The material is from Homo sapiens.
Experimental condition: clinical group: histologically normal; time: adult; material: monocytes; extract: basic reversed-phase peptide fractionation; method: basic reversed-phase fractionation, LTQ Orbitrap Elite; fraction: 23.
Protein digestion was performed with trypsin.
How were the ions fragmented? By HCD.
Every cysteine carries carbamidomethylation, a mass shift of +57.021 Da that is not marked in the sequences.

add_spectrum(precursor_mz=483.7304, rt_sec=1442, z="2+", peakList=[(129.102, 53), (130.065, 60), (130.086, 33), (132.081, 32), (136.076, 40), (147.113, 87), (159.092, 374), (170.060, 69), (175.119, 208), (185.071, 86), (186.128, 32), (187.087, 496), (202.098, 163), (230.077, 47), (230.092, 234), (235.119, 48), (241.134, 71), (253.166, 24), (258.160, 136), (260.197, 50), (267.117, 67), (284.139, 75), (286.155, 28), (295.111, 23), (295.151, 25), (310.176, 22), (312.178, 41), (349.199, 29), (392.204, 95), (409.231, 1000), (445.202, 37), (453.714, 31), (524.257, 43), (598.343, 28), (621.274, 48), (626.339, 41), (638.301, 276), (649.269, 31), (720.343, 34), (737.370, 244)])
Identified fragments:
175.119  y1 +R
312.178  y2 +H
409.231  y3 +P
524.257  y4 +D
638.301  y5 +N
737.370  y6 +V
230.092  b1 +[+43.0058]-W
295.151  y2-NH3
392.204  y3-NH3
621.274  y5-NH3
720.343  y6-NH3
202.098  a1
230.077  internal-ND
235.119  internal-PH
159.092  W immonium
Rank 1: [+43.0058]-WVNDPHR
How sure: firm, 99%
Chemical formula: C42H59N15O12 | Calculated monoisotopic mass: 965.4468 Da | Precursor error: -0.5 ppm | Protein: Golgi phosphoprotein 3 (GOLPH3, Q9H4A6) | Position in protein: 225-231 | Species: Homo sapiens